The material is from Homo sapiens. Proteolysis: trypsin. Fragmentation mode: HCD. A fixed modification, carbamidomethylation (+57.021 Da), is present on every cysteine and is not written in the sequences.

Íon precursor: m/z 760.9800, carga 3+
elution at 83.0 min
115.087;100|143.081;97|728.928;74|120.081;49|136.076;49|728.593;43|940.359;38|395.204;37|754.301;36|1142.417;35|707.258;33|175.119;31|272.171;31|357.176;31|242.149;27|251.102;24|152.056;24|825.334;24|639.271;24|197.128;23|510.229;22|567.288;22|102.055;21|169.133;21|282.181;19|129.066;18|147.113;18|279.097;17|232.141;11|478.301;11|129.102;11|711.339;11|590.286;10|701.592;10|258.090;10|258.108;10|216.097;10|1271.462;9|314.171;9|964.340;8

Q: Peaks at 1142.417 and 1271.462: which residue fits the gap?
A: Peak-to-peak difference 129.045; matches glutamate (E), residue mass 129.043.

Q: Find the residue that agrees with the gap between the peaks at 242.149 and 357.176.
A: Taking the difference yields 115.027, in agreement with aspartate (D), residue mass 115.027.

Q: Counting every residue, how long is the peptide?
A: Peptide length = 19 residues.

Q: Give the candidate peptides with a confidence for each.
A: (+43.01)-VVDYSQFQESDDADEDYGR (confident, 99%)

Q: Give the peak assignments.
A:
m/z 175.119: y1
m/z 232.141: y2
m/z 395.204: y3
m/z 510.229: y4
m/z 639.271: y5
m/z 754.301: y6
m/z 825.334: y7
m/z 940.359: y8
m/z 1142.417: y10
m/z 1271.462: y11
m/z 143.081: b1
m/z 242.149: b2
m/z 357.176: b3
m/z 115.087: a1
m/z 216.097: internal SQ
m/z 251.102: internal YS
m/z 258.108: internal QE
m/z 279.097: internal DY
m/z 102.055: imm. E
m/z 120.081: imm. F
m/z 136.076: imm. Y